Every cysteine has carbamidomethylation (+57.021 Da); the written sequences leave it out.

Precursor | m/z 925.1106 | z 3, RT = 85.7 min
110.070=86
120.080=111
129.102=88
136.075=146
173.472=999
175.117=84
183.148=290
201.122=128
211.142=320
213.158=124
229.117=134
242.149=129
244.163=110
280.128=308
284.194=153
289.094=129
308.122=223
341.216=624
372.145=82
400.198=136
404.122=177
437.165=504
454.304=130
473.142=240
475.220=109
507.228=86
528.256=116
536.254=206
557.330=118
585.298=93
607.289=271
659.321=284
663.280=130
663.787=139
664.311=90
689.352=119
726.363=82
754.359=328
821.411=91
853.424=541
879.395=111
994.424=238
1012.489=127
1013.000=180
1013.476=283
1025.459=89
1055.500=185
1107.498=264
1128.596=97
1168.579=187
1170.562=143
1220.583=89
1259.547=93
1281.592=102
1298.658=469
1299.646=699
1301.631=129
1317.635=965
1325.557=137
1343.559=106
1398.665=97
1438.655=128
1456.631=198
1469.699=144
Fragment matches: y3 (400.198), y5 (664.311), y7 (879.395), y8 (994.424), y9 (1107.498), y10 (1220.583), y11 (1317.635), y11(2+) (659.321), b6 (536.254), b7 (607.289), b8 (754.359), b9 (853.424), b10(2+) (507.228), b13 (1343.559), b14 (1456.631), b20(2+) (1055.500), y11-H2O (1299.646), b13-H2O (1325.557), b13-H2O(2+) (663.280), b13-NH3(2+) (663.787), b14-H2O (1438.655), a8 (726.363), int IP-CO (183.148), int SI (201.122), int IP (211.142), int ID (229.117), int CQ (289.094), int CQD (404.122), imm H (110.070), imm F (120.080), imm Y (136.075)
Peptide call: GGHGQVAFVCQDSIPLIDSQTYHLM
Est. probability: 99%
Alternative assignments: none in contention
Chemical formula: C121H185N33O38S2 | Monoisotopic mass: 2772.3000 Da | Error: +3.6 ppm | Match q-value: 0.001 | Protein: Serotransferrin (H4Q32_003929, A0ABQ8MX81) | Residues: 147-171 | Taxon: Labeo rohita | Measured neutral mass: 2772.310 Da | Cleavage: one end was not made by the enzyme | Order not shown by the fragments: G1-V6, Q11-S13, S19-Q20, T21-Y22, H23-M25

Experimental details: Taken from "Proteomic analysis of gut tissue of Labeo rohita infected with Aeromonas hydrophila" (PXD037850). Source species: Labeo rohita. Sample conditions: material: intestine tissue; treatment: vehicle (PBS injection); time: 48 hours post infection. Peptides were generated by digestion with trypsin. Run on Orbitrap Fusion, fragmented with HCD.